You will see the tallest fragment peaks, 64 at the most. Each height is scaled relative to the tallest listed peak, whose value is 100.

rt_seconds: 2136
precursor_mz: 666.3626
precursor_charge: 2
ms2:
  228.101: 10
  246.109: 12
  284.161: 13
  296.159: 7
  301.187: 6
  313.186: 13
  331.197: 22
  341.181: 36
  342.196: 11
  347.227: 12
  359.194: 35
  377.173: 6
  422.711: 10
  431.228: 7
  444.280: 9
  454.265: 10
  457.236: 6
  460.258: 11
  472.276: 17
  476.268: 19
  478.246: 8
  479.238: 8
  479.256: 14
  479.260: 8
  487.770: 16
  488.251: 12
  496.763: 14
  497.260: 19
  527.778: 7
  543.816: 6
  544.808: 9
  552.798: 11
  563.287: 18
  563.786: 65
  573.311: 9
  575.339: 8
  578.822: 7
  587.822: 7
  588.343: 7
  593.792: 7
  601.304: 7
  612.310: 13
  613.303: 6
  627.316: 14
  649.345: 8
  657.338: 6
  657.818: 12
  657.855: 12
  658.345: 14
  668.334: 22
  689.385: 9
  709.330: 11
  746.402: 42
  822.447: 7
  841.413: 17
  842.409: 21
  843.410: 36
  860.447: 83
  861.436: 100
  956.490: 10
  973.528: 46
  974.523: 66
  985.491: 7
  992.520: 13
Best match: GTSIINGNVELSK
Confidence: 99%
Competing matches: nothing close
Elemental formula: C56H98N16O21
Mass error: +1.1 ppm
Neutral mass: 1330.711 Da
Residues the ladder does not order: G1-S3, L11-K13
Peak identities:
347.227  y3+
476.268  y4+
575.339  y5+
689.385  y6+
746.402  y7+
860.447  y8+
973.528  y9+
543.816  y10++
246.109  b3+
359.194  b4+
472.276  b5+
985.491  b10+
843.410  y8-NH3+
228.101  b3-H2O+
341.181  b4-H2O+
454.265  b5-H2O+
331.197  a4+
444.280  a5+
657.855  precursor-NH3++

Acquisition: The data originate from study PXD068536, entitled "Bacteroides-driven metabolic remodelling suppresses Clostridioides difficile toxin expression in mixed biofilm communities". Sample from Phocaeicola dorei CL02T00C15. The study asks how Bacteroides species change Clostridioides difficile toxin expression in mixed biofilms. Proteomics compares Phocaeicola (Bacteroides) dorei biofilms grown alone with biofilms co-cultured with C. difficile, three biological replicates each. The sample: strain: CL02T00C15; medium: SAB+ broth. Protein cleavage by trypsin. These spectra were measured on timsTOF Pro.